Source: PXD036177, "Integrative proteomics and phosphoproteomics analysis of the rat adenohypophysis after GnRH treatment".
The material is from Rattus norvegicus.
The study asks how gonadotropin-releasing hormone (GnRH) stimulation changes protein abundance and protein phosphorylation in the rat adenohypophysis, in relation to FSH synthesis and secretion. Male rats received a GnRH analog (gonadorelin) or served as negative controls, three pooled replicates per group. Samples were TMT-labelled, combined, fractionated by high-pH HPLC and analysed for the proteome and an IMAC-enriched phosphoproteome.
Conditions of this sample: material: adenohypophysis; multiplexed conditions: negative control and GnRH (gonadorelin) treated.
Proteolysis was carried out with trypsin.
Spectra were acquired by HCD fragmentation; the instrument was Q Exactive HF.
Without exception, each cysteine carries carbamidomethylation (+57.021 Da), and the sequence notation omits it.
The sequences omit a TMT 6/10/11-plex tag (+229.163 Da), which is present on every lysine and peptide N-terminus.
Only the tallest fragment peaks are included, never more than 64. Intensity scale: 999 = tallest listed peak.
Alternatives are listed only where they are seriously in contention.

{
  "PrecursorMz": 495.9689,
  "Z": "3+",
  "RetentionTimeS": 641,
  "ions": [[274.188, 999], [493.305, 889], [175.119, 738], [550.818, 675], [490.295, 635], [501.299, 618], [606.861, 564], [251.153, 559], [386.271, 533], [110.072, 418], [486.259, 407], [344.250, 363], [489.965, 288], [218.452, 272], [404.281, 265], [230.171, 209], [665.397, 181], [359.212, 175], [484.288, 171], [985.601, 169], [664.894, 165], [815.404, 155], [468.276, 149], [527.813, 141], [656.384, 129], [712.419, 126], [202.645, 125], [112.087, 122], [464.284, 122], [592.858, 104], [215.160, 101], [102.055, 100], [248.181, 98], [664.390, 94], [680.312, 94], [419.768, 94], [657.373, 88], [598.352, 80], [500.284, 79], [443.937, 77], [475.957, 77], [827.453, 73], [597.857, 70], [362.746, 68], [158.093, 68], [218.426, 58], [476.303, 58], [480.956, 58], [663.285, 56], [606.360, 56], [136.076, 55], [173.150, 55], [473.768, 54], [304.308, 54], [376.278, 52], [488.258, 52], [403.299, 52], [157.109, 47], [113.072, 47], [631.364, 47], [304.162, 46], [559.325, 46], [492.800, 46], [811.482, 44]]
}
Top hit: RN(deam)QKPEVR
Estimated confidence: 0.90
PTMs: deamidation on N2
Chemical formula: C58[13C]8H114N18[15N]2O18
Matched intensity: 60%
Bonds covered: 5 of 7
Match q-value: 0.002
Measured neutral mass: 1484.885 Da
Residues whose order the peaks leave open: Q3-K4, P5-E6
Annotated peaks:
ion	m/z
y2	274.188
y6^2+	493.305
y1	175.119
y7^2+	550.818
parent-NH3^3+	490.295
b2	501.299
b6^2+	606.861
b2^2+	251.153
b1	386.271
parent-H2O^3+	489.965
intact tag	230.171
y6	985.601
QKPE internal	712.419
immonium R-NH3	112.087
immonium E	102.055
b6-NH3^2+	598.352
y4	500.284
b6-H2O^2+	597.857
y1-NH3	158.093
y1-H2O	157.109